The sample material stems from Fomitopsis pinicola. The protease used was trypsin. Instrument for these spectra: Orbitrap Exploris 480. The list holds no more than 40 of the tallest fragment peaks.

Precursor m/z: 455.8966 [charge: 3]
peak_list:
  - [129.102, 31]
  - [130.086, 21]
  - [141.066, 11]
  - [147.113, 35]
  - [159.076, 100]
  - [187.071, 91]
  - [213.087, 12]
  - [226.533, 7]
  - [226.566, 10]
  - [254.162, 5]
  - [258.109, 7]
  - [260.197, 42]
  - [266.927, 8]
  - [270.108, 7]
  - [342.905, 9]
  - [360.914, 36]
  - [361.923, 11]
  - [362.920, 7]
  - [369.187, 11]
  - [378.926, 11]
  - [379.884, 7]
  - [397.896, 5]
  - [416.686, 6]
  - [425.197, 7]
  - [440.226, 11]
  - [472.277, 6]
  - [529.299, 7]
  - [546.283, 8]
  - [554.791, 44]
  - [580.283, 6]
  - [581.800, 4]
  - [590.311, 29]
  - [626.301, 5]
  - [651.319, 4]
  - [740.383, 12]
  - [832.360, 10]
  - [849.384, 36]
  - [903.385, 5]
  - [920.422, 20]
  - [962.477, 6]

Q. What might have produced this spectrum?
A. DAAPRDPNGPDLK - very strong

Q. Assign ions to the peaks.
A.
ion	m/z
y1-H2O	129.102
y1-NH3	130.086
y1	147.113
a2	159.076
b2	187.071
DP internal	213.087
PR internal	254.162
b3	258.109
y2	260.197
GPD internal	270.108
PRD internal	369.187
APRD internal	440.226
y4	472.277
y5	529.299
y10-NH3(2+)	546.283
y10(2+)	554.791
PRDPN internal	580.283
y11-NH3(2+)	581.800
y11(2+)	590.311

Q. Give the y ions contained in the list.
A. y1, y2, y4, y5, y10 and y11.

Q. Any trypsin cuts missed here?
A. Count: 1. Location: after R5.